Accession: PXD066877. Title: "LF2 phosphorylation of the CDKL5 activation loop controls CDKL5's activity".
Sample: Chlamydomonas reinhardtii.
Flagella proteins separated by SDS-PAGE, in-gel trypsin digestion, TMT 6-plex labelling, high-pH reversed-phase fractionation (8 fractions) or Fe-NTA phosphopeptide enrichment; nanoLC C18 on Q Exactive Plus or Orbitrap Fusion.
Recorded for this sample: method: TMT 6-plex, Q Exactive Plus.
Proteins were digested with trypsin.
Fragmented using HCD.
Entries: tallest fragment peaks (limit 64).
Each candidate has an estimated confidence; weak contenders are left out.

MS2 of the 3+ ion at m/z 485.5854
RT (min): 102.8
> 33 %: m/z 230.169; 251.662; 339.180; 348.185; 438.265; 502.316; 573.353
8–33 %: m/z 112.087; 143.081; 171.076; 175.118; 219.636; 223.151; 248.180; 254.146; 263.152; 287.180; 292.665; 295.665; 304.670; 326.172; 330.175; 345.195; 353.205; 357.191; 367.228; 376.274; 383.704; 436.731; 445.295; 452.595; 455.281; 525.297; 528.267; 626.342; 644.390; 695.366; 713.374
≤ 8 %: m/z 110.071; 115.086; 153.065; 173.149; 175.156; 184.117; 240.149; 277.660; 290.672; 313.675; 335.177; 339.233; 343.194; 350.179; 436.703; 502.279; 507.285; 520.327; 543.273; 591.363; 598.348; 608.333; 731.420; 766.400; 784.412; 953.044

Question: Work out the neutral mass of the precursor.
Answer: Applying (m/z − 1.00728) × 3 yields 1453.734 Da.

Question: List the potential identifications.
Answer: [+229.1629]-HASTSAAGS[+79.9663]K[+229.1629] (99%)

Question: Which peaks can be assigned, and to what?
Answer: 110.071 immonium H, 115.086 internal-AA-CO, 143.081 internal-AA, 184.117 b1^2, 219.636 b2^2, 223.151 y2-H3PO4^2, 230.169 intact tag, 251.662 y3-H3PO4^2, 254.146 b3-H2O^2, 263.152 b3^2, 287.180 y4-H3PO4^2, 304.670 b4-H2O^2, 313.675 b4^2, 339.233 a1, 348.185 b5-H2O^2, 357.191 b5^2, 367.228 b1, 376.274 y1, 383.704 b6-H2O^2, 438.265 b2, 445.295 y2-H3PO4, 502.316 y3-H3PO4, 507.285 b3-H2O, 525.297 b3, 543.273 y2, 573.353 y4-H3PO4, 598.348 a4, 608.333 b4-H2O, 626.342 b4, 644.390 y5-H3PO4, 695.366 b5-H2O, 713.374 b5, 731.420 y6-H3PO4, 766.400 b6-H2O, 784.412 b6

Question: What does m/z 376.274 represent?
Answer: For m/z 376.274, the assignment is y1: the last residue (K), charge 1+.

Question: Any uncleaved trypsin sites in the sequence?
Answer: None.

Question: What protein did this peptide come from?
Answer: Deleted in lung and esophageal cancer protein 1 Ig-like domain-containing protein (CHLRE_06g296850v5, A0A2K3DQM4), residues 1349 to 1358.

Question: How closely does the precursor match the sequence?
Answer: Using the theoretical m/z of 485.5850, one obtains an error of +0.8 ppm.